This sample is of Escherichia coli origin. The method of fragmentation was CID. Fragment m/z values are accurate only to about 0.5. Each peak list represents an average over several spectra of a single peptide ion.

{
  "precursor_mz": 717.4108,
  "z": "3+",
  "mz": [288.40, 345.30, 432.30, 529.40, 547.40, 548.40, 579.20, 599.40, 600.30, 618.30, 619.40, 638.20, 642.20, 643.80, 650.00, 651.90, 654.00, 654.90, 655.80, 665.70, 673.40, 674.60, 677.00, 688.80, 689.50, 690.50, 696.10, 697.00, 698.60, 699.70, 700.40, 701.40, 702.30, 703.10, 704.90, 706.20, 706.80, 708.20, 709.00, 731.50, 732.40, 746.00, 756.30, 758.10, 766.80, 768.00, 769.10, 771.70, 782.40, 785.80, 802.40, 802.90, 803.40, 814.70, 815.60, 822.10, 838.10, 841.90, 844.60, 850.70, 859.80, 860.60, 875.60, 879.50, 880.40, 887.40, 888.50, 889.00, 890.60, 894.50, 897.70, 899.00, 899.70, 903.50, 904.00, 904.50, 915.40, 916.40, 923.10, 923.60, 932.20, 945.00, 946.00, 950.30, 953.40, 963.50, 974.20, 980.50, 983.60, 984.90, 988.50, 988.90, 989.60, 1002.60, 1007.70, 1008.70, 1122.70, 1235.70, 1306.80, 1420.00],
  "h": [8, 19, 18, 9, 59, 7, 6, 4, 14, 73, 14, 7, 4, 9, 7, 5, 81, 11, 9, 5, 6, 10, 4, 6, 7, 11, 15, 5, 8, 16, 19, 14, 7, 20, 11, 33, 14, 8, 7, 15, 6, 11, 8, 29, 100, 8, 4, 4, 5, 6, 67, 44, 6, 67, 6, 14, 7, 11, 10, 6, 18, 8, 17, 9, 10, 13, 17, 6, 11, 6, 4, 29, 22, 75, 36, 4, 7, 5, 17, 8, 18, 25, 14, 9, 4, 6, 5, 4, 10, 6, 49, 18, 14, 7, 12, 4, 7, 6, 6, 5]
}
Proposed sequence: ALPAIADAVKGDIAILADSGIR (0.99)
Modified residues: none
Formula: C95H164N26O30
Cleavages seen: 13 of 21
Fragment matches: y(2)+ at 288.40 | y(3)+ at 345.30 | y(4)+ at 432.30 | y(5)-H2O+ at 529.40 | y(5)+ at 547.40 | y(5)+ 13C at 548.40 | y(18)+++ or y(6)-H2O+ at 600.30 | y(6)+ at 618.30 | y(6)+ 13C at 619.40 | b(14)++ at 654.00 | y(7)+ at 731.50 | y(7)+ 13C at 732.40 | b(16)-H2O++ at 758.10 | b(16)++ at 766.80 | b(17)++ at 802.40 | y(8)+ at 844.60 | y(18)-H2O++ at 890.60 | y(18)++ at 899.70 | b(19)++ at 903.50 | b(20)-H2O++ at 923.10 | b(20)++ at 932.20 | y(20)++ at 983.60 | b(21)++ at 988.50 | b(11)+ at 1007.70 | b(11)+ 13C at 1008.70 | b(12)+ at 1122.70 | b(13)+ at 1235.70 | b(14)+ at 1306.80 | b(15)+ at 1420.00